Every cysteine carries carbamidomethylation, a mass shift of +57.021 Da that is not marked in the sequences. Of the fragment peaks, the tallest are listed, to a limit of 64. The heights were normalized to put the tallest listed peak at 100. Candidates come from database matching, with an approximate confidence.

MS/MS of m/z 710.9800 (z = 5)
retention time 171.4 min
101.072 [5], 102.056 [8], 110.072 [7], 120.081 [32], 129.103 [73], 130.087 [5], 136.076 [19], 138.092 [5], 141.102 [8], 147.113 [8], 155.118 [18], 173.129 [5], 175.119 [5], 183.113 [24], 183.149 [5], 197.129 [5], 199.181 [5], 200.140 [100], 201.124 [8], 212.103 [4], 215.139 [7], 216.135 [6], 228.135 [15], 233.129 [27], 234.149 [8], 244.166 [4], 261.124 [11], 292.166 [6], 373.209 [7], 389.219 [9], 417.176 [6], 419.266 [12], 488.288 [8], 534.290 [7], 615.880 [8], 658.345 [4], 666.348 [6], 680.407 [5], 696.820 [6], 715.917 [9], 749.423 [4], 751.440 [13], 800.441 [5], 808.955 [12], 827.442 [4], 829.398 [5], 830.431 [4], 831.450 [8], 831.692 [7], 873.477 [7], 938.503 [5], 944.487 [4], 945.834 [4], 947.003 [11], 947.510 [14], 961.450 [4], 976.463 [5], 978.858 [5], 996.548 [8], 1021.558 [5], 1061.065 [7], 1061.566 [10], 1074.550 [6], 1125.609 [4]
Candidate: NLPYKVTQ(+0.98)DELKEVFEDAAEIRLVSKDGKSK (confidence 50%); else NLPYKVTQDELKEVFEDAAEIRLVSKDGKSK via the M+1 peak (confidence 45%)
Either deamidation, or the instrument picked a heavier isotope.
From protein: Nucleolin (NCL, P19338)
Organism: Homo sapiens
Marked peaks, taking the likeliest candidate:
ion	m/z
immonium E	102.056
immonium F	120.081
y1-H2O	129.103
y1-NH3	130.087
immonium Y	136.076
y1	147.113
int(VT-CO)	173.129
int(VT-H2O)	183.113
a2	200.140
int(VT)	201.124
y2-H2O	216.135
b2	228.135
int(PY-CO)	233.129
y2	234.149
int(PY)	261.124
int(YK)	292.166
int(PYK)	389.219
y4	419.266
int(PYKV)	488.288
y5	534.290
y11(2+)	615.880
y12(2+)	680.407
y13(2+)	715.917
y7	749.423
y14(2+)	751.440
y15-NH3(2+)	800.441
y15(2+)	808.955
y8-NH3	831.450
y16(2+)	873.477
y17-NH3(2+)	938.503
y17(2+)	947.003
y17(2+) isotope	947.510
y18(2+)	996.548
y19(2+)	1061.065
y19(2+) isotope	1061.566

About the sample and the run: This one is from Homo sapiens. Proteins were cut into peptides with trypsin. Ions fragmented via HCD.